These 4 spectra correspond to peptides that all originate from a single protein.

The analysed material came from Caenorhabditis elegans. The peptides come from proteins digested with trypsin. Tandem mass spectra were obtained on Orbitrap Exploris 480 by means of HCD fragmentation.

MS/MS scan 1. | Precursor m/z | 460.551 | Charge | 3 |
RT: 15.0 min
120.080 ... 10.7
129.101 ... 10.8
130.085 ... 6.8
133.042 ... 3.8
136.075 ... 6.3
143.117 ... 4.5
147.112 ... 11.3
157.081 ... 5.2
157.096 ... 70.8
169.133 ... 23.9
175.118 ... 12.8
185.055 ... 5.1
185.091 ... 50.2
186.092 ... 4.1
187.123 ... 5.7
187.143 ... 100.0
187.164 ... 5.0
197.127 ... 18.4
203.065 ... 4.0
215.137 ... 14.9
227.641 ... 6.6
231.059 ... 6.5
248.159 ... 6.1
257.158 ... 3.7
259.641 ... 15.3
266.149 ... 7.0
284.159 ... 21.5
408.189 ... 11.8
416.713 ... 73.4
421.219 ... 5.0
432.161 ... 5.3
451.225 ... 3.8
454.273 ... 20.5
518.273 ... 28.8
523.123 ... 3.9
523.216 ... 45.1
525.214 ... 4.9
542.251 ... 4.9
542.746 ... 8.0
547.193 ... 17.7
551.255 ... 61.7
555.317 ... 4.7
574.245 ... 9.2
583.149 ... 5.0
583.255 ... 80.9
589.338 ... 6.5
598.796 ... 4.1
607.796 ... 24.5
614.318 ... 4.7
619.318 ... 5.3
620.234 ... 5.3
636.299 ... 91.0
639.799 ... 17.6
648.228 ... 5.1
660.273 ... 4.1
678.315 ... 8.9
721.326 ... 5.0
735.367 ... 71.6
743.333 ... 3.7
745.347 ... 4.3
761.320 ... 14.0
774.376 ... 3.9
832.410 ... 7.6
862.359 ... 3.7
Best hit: TLC(cam)RDDTPM(ox)VR [99%]
Peak assignments: y1 175.118 | y3 421.219 | y4 518.273 | y4^2+ 259.641 | y5 619.318 | y9^2+ 583.255 | y10^2+ 639.799 | b2 215.137 | b6 761.320 | b7 862.359 | y2-NH3 257.158 | y4-CH4SO 454.273 | y4-CH4SO^2+ 227.641 | y5-CH4SO 555.317 | y9-CH4SO^2+ 551.255 | y9-H2O^2+ 574.245 | y10-CH4SO^2+ 607.796 | b2-H2O 197.127 | a2 187.143 | internal C(cam)RD 432.161 | internal C(cam)RDD 547.193 | Imm-C(cam) 133.042

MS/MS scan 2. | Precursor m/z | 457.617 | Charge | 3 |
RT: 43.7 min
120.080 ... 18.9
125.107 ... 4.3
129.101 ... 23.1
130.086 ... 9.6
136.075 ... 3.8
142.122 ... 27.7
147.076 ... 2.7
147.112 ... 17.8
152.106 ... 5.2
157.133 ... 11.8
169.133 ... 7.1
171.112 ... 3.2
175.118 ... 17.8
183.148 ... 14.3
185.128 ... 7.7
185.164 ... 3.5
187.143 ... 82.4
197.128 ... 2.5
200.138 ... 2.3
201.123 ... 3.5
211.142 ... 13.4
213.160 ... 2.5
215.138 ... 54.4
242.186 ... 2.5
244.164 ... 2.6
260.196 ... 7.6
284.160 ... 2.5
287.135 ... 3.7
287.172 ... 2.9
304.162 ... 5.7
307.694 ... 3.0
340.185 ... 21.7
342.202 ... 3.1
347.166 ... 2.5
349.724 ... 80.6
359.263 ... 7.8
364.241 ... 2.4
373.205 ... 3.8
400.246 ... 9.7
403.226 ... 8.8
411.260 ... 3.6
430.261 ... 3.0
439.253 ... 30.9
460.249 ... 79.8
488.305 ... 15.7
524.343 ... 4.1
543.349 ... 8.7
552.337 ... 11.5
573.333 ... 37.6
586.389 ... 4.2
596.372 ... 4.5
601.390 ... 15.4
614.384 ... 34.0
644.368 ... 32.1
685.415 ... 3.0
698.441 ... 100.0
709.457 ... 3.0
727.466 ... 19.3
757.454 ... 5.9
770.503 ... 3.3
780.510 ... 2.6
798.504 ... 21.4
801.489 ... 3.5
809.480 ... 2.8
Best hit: KLSTIALALGVER [99%]
Peak assignments: y1 175.118 | y2 304.162 | y3 403.226 | y4 460.249 | y5 573.333 | y5^2+ 287.172 | y6 644.368 | y7 757.454 | b2 242.186 | b4 430.261 | b5 543.349 | b6 614.384 | b6^2+ 307.694 | b7 727.466 | b7^2+ 364.241 | b8 798.504 | y2-NH3 287.135 | b6-H2O 596.372 | b7-H2O 709.457 | a6 586.389 | internal STIA 373.205

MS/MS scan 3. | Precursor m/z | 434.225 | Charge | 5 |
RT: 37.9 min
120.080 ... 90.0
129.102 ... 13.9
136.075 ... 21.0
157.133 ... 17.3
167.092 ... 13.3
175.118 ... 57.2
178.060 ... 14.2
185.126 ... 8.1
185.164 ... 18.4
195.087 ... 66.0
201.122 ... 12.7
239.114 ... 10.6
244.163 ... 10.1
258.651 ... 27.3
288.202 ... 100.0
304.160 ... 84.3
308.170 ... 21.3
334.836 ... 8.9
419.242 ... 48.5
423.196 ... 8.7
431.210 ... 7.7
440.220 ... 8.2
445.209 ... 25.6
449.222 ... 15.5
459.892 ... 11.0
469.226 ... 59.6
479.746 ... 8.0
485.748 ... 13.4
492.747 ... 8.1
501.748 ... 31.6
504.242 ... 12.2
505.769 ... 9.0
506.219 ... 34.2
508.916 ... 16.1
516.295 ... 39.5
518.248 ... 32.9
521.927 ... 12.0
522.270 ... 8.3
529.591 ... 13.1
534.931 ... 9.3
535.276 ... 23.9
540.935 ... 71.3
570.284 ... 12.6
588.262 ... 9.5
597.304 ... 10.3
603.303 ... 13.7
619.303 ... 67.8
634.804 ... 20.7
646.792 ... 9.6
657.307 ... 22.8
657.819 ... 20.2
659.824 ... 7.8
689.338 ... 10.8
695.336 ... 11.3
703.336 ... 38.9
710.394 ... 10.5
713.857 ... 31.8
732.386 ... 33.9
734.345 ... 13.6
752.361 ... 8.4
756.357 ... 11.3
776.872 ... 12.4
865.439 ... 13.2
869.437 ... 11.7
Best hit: IADKHSSASLEEHFVPMLR [99%]
Peak assignments: y1 175.118 | y2 288.202 | y3 419.242 | y4 516.295 | y4^2+ 258.651 | y14^3+ 534.931 | b2 185.126 | b9^2+ 449.222 | b10^2+ 505.769 | b11^2+ 570.284 | b12^2+ 634.804 | b13^2+ 703.336 | b13^3+ 469.226 | b14^2+ 776.872 | b14^3+ 518.248 | b9-H2O^2+ 440.220 | a2 157.133 | Imm-F 120.080

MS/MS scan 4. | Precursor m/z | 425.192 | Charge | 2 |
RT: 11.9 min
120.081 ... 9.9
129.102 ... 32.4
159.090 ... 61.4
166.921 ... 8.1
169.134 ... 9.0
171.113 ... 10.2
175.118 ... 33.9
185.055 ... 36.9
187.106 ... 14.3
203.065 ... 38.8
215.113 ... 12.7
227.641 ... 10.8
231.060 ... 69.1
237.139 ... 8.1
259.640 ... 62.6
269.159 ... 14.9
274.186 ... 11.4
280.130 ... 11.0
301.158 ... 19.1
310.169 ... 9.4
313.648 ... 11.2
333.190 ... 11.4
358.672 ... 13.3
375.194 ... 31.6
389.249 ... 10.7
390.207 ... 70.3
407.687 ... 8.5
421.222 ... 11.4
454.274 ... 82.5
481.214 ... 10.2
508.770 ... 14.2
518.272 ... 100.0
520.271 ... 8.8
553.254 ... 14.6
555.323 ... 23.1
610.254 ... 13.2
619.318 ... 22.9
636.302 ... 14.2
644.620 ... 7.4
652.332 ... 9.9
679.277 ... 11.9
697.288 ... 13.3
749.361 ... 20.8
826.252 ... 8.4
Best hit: DDTPM(ox)VR [99%]
Peak assignments: y1 175.118 | y2 274.186 | y3 421.222 | y4 518.272 | y4^2+ 259.640 | y5 619.318 | b2 231.060 | y4-CH4SO 454.274 | y4-CH4SO^2+ 227.641 | y5-CH4SO 555.323 | y5-H2O^2+ 301.158 | y6-H2O^2+ 358.672 | a2 203.065

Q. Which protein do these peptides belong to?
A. Probable serine/threonine-protein phosphatase PP2A regulatory subunit (paa-1, Q09543).

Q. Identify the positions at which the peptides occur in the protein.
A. KLSTIALALGVER (36-48), IADKHSSASLEEHFVPMLR (117-135), TLCRDDTPMVR (174-184), DDTPMVR (178-184).

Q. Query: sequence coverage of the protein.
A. 43 of 590 residues; coverage 7%.